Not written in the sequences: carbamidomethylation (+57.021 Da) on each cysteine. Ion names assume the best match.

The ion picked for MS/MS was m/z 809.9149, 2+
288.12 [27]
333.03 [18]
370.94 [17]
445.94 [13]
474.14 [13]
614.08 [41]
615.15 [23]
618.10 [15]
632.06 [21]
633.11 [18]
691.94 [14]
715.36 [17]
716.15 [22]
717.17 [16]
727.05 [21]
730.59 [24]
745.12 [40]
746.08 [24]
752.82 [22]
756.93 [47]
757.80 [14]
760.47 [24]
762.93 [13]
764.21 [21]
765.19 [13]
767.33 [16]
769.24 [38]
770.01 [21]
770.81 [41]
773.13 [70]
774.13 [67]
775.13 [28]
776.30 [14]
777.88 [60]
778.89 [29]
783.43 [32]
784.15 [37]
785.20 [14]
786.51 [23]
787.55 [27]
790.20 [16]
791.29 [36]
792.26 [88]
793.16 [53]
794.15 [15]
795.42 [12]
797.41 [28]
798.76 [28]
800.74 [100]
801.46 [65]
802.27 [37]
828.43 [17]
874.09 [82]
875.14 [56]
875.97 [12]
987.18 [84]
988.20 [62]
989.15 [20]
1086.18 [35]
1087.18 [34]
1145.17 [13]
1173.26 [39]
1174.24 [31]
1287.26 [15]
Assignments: 800.74 is precursor-H2O^2, 987.18 is y9, 874.09 is y8, 773.13 is y7, 988.20 is y9 M+1, 875.14 is y8 M+1, 614.08 is b6-H2O, 745.12 is b7, 1173.26 is y11, 1086.18 is y10, 1174.24 is y11 M+1, 746.08 is b7 M+1, 716.15 is y6, 632.06 is b6, 727.05 is b7-H2O, 1145.17 is b11, 445.94 is b4
Peptide: M(ox)GQLSVLTGNQGEIR
Estimated confidence: 99%
Alternatives: nothing close
Modified residues: oxidation on M1; Elemental formula: C66H115N21O24S; Monoisotopic mass: 1617.8145 Da; Mass error: +0.5 ppm; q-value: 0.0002; Residues whose order the peaks leave open: M1-L4, N10-Q11, G12-R15

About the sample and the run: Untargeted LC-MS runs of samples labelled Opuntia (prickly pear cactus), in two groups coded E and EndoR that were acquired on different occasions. Enzymatic digestion was performed using trypsin. The fragmentation method was CID. Fragments were measured at unit resolution, so match them within 0.5 m/z.